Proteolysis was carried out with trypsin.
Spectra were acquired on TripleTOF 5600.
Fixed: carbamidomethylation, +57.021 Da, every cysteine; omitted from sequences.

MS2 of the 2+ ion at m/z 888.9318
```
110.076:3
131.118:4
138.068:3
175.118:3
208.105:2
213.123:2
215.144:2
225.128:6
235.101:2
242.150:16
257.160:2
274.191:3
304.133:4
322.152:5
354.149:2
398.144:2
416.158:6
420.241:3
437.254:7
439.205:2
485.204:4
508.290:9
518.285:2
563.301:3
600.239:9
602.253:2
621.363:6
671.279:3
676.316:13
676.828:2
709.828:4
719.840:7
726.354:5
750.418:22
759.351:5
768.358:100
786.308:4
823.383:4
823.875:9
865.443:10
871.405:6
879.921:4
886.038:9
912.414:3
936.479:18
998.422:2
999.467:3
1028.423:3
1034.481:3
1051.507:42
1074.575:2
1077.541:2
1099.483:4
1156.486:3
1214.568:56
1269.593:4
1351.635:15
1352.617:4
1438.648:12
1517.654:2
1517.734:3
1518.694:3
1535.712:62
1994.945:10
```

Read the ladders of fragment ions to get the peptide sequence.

From precursor m/z 888.9318 and charge 2+, the neutral mass comes to 1775.849 Da.

Reading from the C-terminal end, the y series starts at water plus a proton (19.018):
y1 175.118: +156.100 = R
y2 274.191: +99.073 = V
y3 437.254: +163.063 = Y
y4 508.290: +71.036 = A
y5 621.363: +113.073 = L/I
y6 750.418: +129.055 = E
y7 865.443: +115.025 = D
y8 936.479: +71.036 = A
y9 1051.507: +115.028 = D
y10 1214.568: +163.061 = Y
y11 1351.635: +137.067 = H
y12 1438.648: +87.013 = S
y13 1535.712: +97.064 = P
MH+ - last y ion: 241.14 = a gap that may be L/I + Q (this step gives no order)

b series read N-terminus first; origin at a proton (1.007):
b2 242.150: +241.143 = a gap that may be L/I + Q (this step gives no order)
b? 563.301: +321.151 = a stretch that the mass alone does not identify
b? 726.354: +163.053 = Y
b? 912.414: +186.060 = a gap that may be W, or A + D, or E + G (this step gives no order)
b? 1156.486: +244.072 = a gap that may be D + E, or M(+15.99) + P (this step gives no order)

Together the steps give [241.143]PSHYDADELAYVR, with each open stretch written as its mass. Leu and Ile weigh the same, so both are written L.

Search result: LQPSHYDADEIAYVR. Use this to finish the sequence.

The gap of 241.143 is LQ, calculated 241.143.
Calculated mass 1775.848 Da; observed 1775.849 Da.

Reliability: 99%
Fragment assignments: 768.358 is y13++, 1535.712 is y13, 1214.568 is y10, 1051.507 is y9, 750.418 is y6, 936.479 is y8, 242.150 is b2, 1351.635 is y11, 676.316 is y11++, 1438.648 is y12, 865.443 is y7, 508.290 is y4, 600.239 is int PSHYD, 823.875 is y14-NH3++, 437.254 is y3, 719.840 is y12++, 621.363 is y5, 416.158 is int HYD, 726.354 is b6, 322.152 is int PSH, 759.351 is y13-H2O++, 823.383 is b7-H2O, 879.921 is parent-H2O++, 1269.593 is b11, 274.191 is y2, 671.279 is int PSHYDA, 1034.481 is y9-NH3, 563.301 is b5, 175.118 is y1, 1156.486 is b10, 912.414 is b8, 1518.694 is y13-NH3, 257.160 is y2-NH3